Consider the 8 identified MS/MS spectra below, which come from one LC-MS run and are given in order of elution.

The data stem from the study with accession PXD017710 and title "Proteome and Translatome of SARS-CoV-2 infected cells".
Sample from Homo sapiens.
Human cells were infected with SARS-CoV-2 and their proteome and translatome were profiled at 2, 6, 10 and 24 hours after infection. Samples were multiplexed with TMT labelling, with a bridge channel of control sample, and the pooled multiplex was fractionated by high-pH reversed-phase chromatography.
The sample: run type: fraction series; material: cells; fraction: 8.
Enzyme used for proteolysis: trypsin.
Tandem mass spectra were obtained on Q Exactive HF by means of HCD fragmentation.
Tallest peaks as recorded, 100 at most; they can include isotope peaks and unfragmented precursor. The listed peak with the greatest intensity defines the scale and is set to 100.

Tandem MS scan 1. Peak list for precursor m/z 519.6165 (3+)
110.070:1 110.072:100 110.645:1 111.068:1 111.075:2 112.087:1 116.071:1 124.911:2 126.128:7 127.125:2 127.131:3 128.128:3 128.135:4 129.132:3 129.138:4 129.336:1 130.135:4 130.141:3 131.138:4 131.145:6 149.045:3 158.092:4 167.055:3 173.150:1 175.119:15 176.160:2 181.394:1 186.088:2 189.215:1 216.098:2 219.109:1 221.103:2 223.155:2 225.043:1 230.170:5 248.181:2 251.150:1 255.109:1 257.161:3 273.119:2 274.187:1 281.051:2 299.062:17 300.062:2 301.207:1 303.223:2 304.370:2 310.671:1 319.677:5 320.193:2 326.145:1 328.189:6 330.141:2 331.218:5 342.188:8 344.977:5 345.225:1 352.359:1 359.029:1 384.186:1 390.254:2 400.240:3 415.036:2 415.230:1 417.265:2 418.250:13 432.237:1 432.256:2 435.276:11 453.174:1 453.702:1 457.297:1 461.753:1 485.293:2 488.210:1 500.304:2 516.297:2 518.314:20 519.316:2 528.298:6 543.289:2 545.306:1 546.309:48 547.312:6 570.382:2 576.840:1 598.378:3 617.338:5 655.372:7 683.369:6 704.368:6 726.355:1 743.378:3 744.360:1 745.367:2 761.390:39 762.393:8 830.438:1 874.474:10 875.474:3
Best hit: [+229.1629]-TSQHLGSGQSAVR - 99%
Fragment matches: 175.119 -> y1 +R, 274.187 -> y2 +V, 345.225 -> y3 +A, 432.256 -> y4 +S, 617.338 -> y6 +GQ, 704.368 -> y7 +S, 761.390 -> y8 +G, 874.474 -> y9 +L, 331.218 -> b1 +[+229.1629]-T, 418.250 -> b2 +S, 546.309 -> b3 +Q, 683.369 -> b4 +H, 342.188 -> b4^2, 158.092 -> y1-NH3, 257.161 -> y2-NH3, 415.230 -> y4-NH3, 543.289 -> y5-NH3, 743.378 -> y8-H2O, 744.360 -> y8-NH3, 400.240 -> b2-H2O, 528.298 -> b3-H2O, 461.753 -> b7-H2O^2, 303.223 -> a1, 390.254 -> a2, 655.372 -> a4, 186.088 -> int. GQ, 216.098 -> int. SQ, 223.155 -> int. HL-CO, 251.150 -> int. HL, 255.109 -> int. SGQ-H2O, 273.119 -> int. SGQ, 330.141 -> int. GSGQ, 110.072 -> imm. H, 112.087 -> imm. R-NH3, 230.170 -> whole tag, 126.128 -> tag reporter, 127.125 -> tag reporter, 127.131 -> tag reporter, 128.128 -> tag reporter, 128.135 -> tag reporter, 129.132 -> tag reporter, 129.138 -> tag reporter, 130.135 -> tag reporter, 130.141 -> tag reporter, 131.138 -> tag reporter, 131.145 -> tag reporter, 111.075 -> imm. H+i, 547.312 -> b3+i, 762.393 -> y8+i, 875.474 -> y9+i

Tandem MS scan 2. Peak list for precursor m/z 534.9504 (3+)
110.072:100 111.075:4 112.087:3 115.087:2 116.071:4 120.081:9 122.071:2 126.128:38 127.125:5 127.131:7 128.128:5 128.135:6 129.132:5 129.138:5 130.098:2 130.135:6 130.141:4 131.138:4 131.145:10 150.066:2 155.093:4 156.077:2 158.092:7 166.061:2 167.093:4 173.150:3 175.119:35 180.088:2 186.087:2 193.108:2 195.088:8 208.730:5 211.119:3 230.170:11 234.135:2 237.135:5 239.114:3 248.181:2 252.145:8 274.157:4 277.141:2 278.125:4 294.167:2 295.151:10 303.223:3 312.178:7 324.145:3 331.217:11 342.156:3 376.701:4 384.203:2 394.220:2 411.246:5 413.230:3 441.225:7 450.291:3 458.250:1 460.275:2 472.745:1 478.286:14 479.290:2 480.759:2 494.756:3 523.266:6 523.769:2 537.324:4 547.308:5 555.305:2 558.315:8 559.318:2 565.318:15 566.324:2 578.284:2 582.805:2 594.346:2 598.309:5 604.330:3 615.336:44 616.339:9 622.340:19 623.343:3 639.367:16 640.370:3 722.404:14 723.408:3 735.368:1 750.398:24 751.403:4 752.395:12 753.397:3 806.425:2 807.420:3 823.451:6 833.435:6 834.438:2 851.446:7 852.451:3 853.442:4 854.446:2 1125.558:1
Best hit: [+229.1629]-TFSGQTHGFVHR - 99%
Fragment matches: 175.119 -> y1 +R, 312.178 -> y2 +H, 411.246 -> y3 +V, 558.315 -> y4 +F, 615.336 -> y5 +G, 752.395 -> y6 +H, 376.701 -> y6^2, 853.442 -> y7 +T, 1125.558 -> y10 +SGQ, 331.217 -> b1 +[+229.1629]-T, 478.286 -> b2 +F, 565.318 -> b3 +S, 622.340 -> b4 +G, 750.398 -> b5 +Q, 851.446 -> b6 +T, 494.756 -> b7^2 +H, 523.266 -> b8^2 +G, 158.092 -> y1-NH3, 294.167 -> y2-H2O, 295.151 -> y2-NH3, 394.220 -> y3-NH3, 598.309 -> y5-NH3, 735.368 -> y6-NH3, 460.275 -> b2-H2O, 547.308 -> b3-H2O, 604.330 -> b4-H2O, 833.435 -> b6-H2O, 303.223 -> a1, 450.291 -> a2, 537.324 -> a3, 594.346 -> a4, 722.404 -> a5, 823.451 -> a6, 167.093 -> int. HG-CO, 186.087 -> int. GQ, 195.088 -> int. HG, 211.119 -> int. TH-CO, 237.135 -> int. VH, 239.114 -> int. TH, 342.156 -> int. HGF, 384.203 -> int. FVH, 441.225 -> int. HGFV, 110.072 -> imm. H, 112.087 -> imm. R-NH3, 120.081 -> imm. F, 230.170 -> whole tag, 126.128 -> tag reporter, 127.125 -> tag reporter, 127.131 -> tag reporter, 128.128 -> tag reporter, 128.135 -> tag reporter, 129.132 -> tag reporter, 129.138 -> tag reporter, 130.135 -> tag reporter, 130.141 -> tag reporter, 131.138 -> tag reporter, 131.145 -> tag reporter, 111.075 -> imm. H+i, 479.290 -> b2+i, 523.769 -> b8^2+i, 559.318 -> y4+i, 566.324 -> b3+i, 616.339 -> y5+i, 623.343 -> b4+i, 723.408 -> a5+i, 751.403 -> b5+i, 753.397 -> y6+i, 834.438 -> b6-H2O+i, 852.451 -> b6+i, 854.446 -> y7+i

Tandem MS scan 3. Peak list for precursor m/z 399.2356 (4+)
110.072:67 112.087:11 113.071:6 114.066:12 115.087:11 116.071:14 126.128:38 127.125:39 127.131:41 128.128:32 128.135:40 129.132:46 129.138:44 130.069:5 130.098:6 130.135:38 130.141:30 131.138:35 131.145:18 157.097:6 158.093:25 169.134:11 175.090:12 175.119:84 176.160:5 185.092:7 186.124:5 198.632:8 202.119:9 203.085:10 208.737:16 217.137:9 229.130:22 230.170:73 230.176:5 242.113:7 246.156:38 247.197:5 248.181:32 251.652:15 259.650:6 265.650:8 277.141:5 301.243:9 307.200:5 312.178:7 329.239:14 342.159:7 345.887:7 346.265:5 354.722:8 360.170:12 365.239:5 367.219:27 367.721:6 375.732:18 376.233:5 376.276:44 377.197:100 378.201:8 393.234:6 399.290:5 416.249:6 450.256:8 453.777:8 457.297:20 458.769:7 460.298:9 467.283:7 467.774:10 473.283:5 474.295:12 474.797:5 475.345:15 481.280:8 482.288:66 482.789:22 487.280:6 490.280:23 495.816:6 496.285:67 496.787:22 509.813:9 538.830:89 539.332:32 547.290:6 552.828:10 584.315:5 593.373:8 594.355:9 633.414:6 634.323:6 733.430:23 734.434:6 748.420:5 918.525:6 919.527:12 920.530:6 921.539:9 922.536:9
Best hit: [+229.1629]-VQHRPSGLIMAR - 99%
Fragment matches: 175.119 -> y1 +R, 246.156 -> y2 +A, 377.197 -> y3 +M, 490.280 -> y4 +I, 329.239 -> b1 +[+229.1629]-V, 457.297 -> b2 +Q, 594.355 -> b3 +H, 375.732 -> b4^2 +R, 467.774 -> b6^2 +PS, 496.285 -> b7^2 +G, 552.828 -> b8^2 +L, 158.093 -> y1-NH3, 229.130 -> y2-NH3, 360.170 -> y3-NH3, 733.430 -> b4-NH3, 367.219 -> b4-NH3^2, 458.769 -> b6-H2O^2, 487.280 -> b7-H2O^2, 301.243 -> a1, 157.097 -> int. PS-CO, 175.090 -> int. MA-CO, 185.092 -> int. PS, 203.085 -> int. MA, 242.113 -> int. PSG, 110.072 -> imm. H, 112.087 -> imm. R-NH3, 230.170 -> whole tag, 126.128 -> tag reporter, 127.125 -> tag reporter, 127.131 -> tag reporter, 128.128 -> tag reporter, 128.135 -> tag reporter, 129.132 -> tag reporter, 129.138 -> tag reporter, 130.135 -> tag reporter, 130.141 -> tag reporter, 131.138 -> tag reporter, 131.145 -> tag reporter, 367.721 -> b4-NH3^2+i, 376.233 -> b4^2+i, 378.201 -> y3+i, 496.787 -> b7^2+i, 734.434 -> b4-NH3+i

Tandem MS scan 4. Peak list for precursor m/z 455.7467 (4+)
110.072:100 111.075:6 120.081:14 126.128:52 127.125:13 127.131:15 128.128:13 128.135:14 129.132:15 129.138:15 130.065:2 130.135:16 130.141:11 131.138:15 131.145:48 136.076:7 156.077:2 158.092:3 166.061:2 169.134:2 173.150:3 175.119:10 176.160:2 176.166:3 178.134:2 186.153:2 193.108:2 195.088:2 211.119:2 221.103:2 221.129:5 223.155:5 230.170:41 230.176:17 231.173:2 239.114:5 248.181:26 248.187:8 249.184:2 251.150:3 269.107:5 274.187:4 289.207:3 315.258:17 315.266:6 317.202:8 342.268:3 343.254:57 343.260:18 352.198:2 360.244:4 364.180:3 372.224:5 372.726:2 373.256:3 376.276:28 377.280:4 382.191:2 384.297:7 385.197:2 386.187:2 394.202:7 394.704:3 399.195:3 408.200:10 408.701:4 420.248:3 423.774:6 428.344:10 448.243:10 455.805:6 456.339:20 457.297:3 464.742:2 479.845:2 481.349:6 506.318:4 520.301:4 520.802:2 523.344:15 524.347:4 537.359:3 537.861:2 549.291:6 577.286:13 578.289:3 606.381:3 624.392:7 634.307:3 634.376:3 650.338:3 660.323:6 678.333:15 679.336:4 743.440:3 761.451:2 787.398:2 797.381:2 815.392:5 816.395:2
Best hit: [+229.1629]-SMETHIMHTFK[+229.1629] - 99%
Fragment matches: 376.276 -> y1 +K[+229.1629], 523.344 -> y2 +F, 624.392 -> y3 +T, 761.451 -> y4 +H, 317.202 -> b1 +[+229.1629]-S, 448.243 -> b2 +M, 577.286 -> b3 +E, 678.333 -> b4 +T, 815.392 -> b5 +H, 408.200 -> b5^2, 464.742 -> b6^2 +I, 506.318 -> y2-NH3, 606.381 -> y3-H2O, 743.440 -> y4-H2O, 372.224 -> y4-H2O^2, 660.323 -> b4-H2O, 797.381 -> b5-H2O, 399.195 -> b5-H2O^2, 289.207 -> a1, 420.248 -> a2, 549.291 -> a3, 650.338 -> a4, 787.398 -> a5, 211.119 -> int. TH-CO, 221.103 -> int. TH-H2O, 223.155 -> int. HI-CO, 239.114 -> int. TH, 251.150 -> int. HI, 269.107 -> int. MH, 352.198 -> int. THI, 382.191 -> int. HIM, 110.072 -> imm. H, 120.081 -> imm. F, 230.170 -> whole tag, 126.128 -> tag reporter, 127.125 -> tag reporter, 127.131 -> tag reporter, 128.128 -> tag reporter, 128.135 -> tag reporter, 129.132 -> tag reporter, 129.138 -> tag reporter, 130.135 -> tag reporter, 130.141 -> tag reporter, 131.138 -> tag reporter, 131.145 -> tag reporter, 111.075 -> imm. H+i, 231.173 -> whole tag+i, 372.726 -> y4-H2O^2+i, 377.280 -> y1+i, 408.701 -> b5^2+i, 524.347 -> y2+i, 578.289 -> b3+i, 679.336 -> b4+i, 816.395 -> b5+i

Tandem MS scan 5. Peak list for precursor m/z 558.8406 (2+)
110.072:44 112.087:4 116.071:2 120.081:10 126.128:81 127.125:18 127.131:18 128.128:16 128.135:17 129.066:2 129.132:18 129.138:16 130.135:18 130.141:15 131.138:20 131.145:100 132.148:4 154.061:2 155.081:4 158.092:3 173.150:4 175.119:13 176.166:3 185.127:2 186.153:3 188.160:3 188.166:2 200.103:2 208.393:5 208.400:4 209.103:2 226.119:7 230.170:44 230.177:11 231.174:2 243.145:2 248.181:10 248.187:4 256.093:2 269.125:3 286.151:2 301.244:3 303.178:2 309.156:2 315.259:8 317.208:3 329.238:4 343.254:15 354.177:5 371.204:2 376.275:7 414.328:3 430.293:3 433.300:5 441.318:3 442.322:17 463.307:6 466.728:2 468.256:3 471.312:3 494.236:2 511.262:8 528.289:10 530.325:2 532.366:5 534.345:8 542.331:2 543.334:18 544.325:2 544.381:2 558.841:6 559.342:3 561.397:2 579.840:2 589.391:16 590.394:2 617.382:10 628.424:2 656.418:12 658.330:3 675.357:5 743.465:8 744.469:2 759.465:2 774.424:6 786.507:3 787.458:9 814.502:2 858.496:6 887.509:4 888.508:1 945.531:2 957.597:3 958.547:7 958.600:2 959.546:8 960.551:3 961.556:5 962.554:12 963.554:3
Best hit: [+229.1629]-LVFPGAQR - 99%
Fragment matches: 175.119 -> y1 +R, 303.178 -> y2 +Q, 528.289 -> y5 +PGA, 675.357 -> y6 +F, 774.424 -> y7 +V, 343.254 -> b1 +[+229.1629]-L, 442.322 -> b2 +V, 589.391 -> b3 +F, 743.465 -> b5 +PG, 814.502 -> b6 +A, 158.092 -> y1-NH3, 286.151 -> y2-NH3, 511.262 -> y5-NH3, 658.330 -> y6-NH3, 315.259 -> a1, 414.328 -> a2, 561.397 -> a3, 786.507 -> a6, 558.841 -> prec^2, 226.119 -> int. PGA, 354.177 -> int. PGAQ, 112.087 -> imm. R-NH3, 120.081 -> imm. F, 230.170 -> whole tag, 126.128 -> tag reporter, 127.125 -> tag reporter, 127.131 -> tag reporter, 128.128 -> tag reporter, 128.135 -> tag reporter, 129.132 -> tag reporter, 129.138 -> tag reporter, 130.135 -> tag reporter, 130.141 -> tag reporter, 131.138 -> tag reporter, 131.145 -> tag reporter, 132.148 -> tag reporter+i, 231.174 -> whole tag+i, 559.342 -> prec^2+i, 590.394 -> b3+i, 744.469 -> b5+i
Probably co-isolated: [+229.1629]-VVDLMAHM[+15.9949]ASK[+229.1629] [z=3] - 376.275 -> y1, 463.307 -> y2, 534.345 -> y3, 543.334 -> b3, 656.418 -> b4, 787.458 -> b5, 858.496 -> b6

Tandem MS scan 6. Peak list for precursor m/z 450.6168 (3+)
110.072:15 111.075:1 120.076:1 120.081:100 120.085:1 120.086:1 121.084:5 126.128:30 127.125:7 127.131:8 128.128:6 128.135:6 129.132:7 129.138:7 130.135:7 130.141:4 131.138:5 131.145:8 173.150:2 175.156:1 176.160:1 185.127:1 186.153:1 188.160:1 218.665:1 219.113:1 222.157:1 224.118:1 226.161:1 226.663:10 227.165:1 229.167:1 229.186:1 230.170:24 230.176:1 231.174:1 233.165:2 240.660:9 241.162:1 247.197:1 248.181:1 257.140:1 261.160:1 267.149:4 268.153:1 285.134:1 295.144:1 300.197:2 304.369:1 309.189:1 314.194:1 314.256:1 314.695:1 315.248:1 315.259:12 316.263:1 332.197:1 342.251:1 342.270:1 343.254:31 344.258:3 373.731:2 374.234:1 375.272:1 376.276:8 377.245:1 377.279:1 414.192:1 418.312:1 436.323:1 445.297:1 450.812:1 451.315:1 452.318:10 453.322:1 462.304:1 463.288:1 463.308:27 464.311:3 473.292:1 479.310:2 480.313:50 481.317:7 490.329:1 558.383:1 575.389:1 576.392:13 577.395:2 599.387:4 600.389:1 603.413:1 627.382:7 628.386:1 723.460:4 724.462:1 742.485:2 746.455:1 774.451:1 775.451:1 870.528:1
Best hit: [+229.1629]-IHFFLSK[+229.1629] - 99%
Fragment matches: 376.276 -> y1 +K[+229.1629], 463.308 -> y2 +S, 576.392 -> y3 +L, 723.460 -> y4 +F, 870.528 -> y5 +F, 343.254 -> b1 +[+229.1629]-I, 480.313 -> b2 +H, 240.660 -> b2^2, 627.382 -> b3 +F, 314.194 -> b3^2, 774.451 -> b4 +F, 445.297 -> y2-H2O, 558.383 -> y3-H2O, 462.304 -> b2-H2O, 315.259 -> a1, 452.318 -> a2, 599.387 -> a3, 746.455 -> a4, 233.165 -> int. FL-CO, 257.140 -> int. HF-CO, 261.160 -> int. FL, 267.149 -> int. FF-CO, 285.134 -> int. HF, 295.144 -> int. FF, 110.072 -> imm. H, 120.081 -> imm. F, 230.170 -> whole tag, 126.128 -> tag reporter, 127.125 -> tag reporter, 127.131 -> tag reporter, 128.128 -> tag reporter, 128.135 -> tag reporter, 129.132 -> tag reporter, 129.138 -> tag reporter, 130.135 -> tag reporter, 130.141 -> tag reporter, 131.138 -> tag reporter, 131.145 -> tag reporter, 111.075 -> imm. H+i, 121.084 -> imm. F+i, 231.174 -> whole tag+i, 241.162 -> b2^2+i, 268.153 -> int. FF-CO+i, 314.695 -> b3^2+i, 316.263 -> a1+i, 344.258 -> b1+i, 377.279 -> y1+i, 453.322 -> a2+i, 464.311 -> y2+i, 481.317 -> b2+i, 577.395 -> y3+i, 600.389 -> a3+i, 628.386 -> b3+i, 724.462 -> y4+i, 775.451 -> b4+i

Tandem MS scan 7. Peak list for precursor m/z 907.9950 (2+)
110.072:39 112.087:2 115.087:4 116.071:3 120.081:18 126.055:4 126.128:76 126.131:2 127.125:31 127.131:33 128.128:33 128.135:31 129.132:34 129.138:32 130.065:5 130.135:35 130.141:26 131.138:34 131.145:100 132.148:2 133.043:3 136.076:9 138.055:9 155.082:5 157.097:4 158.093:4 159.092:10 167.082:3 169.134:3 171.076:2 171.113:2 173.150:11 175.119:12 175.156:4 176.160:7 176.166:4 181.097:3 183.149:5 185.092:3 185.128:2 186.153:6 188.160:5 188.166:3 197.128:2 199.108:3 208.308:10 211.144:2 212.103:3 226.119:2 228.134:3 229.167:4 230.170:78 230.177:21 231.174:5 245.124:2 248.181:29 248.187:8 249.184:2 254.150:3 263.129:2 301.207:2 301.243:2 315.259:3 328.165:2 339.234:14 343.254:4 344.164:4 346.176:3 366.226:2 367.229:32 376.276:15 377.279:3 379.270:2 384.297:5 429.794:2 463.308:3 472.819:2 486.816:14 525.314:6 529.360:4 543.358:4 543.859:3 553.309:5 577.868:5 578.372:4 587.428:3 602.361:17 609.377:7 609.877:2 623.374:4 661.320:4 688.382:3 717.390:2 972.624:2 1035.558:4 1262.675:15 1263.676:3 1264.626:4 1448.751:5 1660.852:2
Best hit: [+229.1629]-HWPTFISDIVGASR - 99%
Fragment matches: 175.119 -> y1 +R, 602.361 -> y6, 717.390 -> y7 +D, 1262.675 -> y12, 1448.751 -> y13 +W, 367.229 -> b1 +[+229.1629]-H, 553.309 -> b2 +W, 158.093 -> y1-NH3, 245.124 -> y2-NH3, 339.234 -> a1, 525.314 -> a2, 228.134 -> int. VGA, 328.165 -> int. PTF-H2O, 346.176 -> int. PTF, 661.320 -> int. PTFISD, 110.072 -> imm. H, 112.087 -> imm. R-NH3, 120.081 -> imm. F, 159.092 -> imm. W, 230.170 -> whole tag, 126.128 -> tag reporter, 126.131 -> tag reporter, 127.125 -> tag reporter, 127.131 -> tag reporter, 128.128 -> tag reporter, 128.135 -> tag reporter, 129.132 -> tag reporter, 129.138 -> tag reporter, 130.135 -> tag reporter, 130.141 -> tag reporter, 131.138 -> tag reporter, 131.145 -> tag reporter, 132.148 -> tag reporter+i, 231.174 -> whole tag+i, 1263.676 -> y12+i

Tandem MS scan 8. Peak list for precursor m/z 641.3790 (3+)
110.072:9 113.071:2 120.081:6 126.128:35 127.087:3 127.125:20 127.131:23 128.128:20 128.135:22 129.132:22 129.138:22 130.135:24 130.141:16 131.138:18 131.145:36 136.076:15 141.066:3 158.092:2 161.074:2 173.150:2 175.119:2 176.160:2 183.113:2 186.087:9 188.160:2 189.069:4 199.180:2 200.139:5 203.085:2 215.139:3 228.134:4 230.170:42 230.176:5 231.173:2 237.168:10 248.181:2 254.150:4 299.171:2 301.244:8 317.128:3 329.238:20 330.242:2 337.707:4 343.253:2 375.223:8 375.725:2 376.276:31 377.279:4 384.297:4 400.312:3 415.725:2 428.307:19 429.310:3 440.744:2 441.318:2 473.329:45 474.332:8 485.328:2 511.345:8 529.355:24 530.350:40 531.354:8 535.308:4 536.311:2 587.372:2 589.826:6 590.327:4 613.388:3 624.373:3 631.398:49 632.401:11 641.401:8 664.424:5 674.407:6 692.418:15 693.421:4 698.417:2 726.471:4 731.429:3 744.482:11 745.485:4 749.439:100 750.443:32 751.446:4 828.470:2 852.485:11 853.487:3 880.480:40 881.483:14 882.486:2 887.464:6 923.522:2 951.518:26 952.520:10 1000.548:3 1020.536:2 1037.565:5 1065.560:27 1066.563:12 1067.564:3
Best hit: [+229.1629]-VVTYGMANLLTGPK[+229.1629] - 99%
Fragment matches: 376.276 -> y1 +K[+229.1629], 473.329 -> y2 +P, 237.168 -> y2^2, 530.350 -> y3 +G, 631.398 -> y4 +T, 744.482 -> y5 +L, 329.238 -> b1 +[+229.1629]-V, 428.307 -> b2 +V, 529.355 -> b3 +T, 692.418 -> b4 +Y, 749.439 -> b5 +G, 880.480 -> b6 +M, 951.518 -> b7 +A, 1065.560 -> b8 +N, 613.388 -> y4-H2O, 726.471 -> y5-H2O, 511.345 -> b3-H2O, 674.407 -> b4-H2O, 731.429 -> b5-H2O, 301.244 -> a1, 400.312 -> a2, 664.424 -> a4, 852.485 -> a6, 923.522 -> a7, 1037.565 -> a8, 158.092 -> int. AN-CO, 161.074 -> int. GM-CO, 186.087 -> int. AN, 189.069 -> int. GM, 200.139 -> int. NL-CO, 203.085 -> int. MA, 215.139 -> int. LT, 228.134 -> int. NL, 299.171 -> int. ANL, 317.128 -> int. MAN, 136.076 -> imm. Y, 230.170 -> whole tag, 126.128 -> tag reporter, 127.125 -> tag reporter, 127.131 -> tag reporter, 128.128 -> tag reporter, 128.135 -> tag reporter, 129.132 -> tag reporter, 129.138 -> tag reporter, 130.135 -> tag reporter, 130.141 -> tag reporter, 131.138 -> tag reporter, 131.145 -> tag reporter, 231.173 -> whole tag+i, 330.242 -> b1+i, 377.279 -> y1+i, 429.310 -> b2+i, 474.332 -> y2+i, 531.354 -> y3+i, 632.401 -> y4+i, 693.421 -> b4+i, 745.485 -> y5+i, 750.443 -> b5+i, 751.446 -> b5+2i, 853.487 -> a6+i, 881.483 -> b6+i, 882.486 -> b6+2i, 952.520 -> b7+i, 1066.563 -> b8+i, 1067.564 -> b8+2i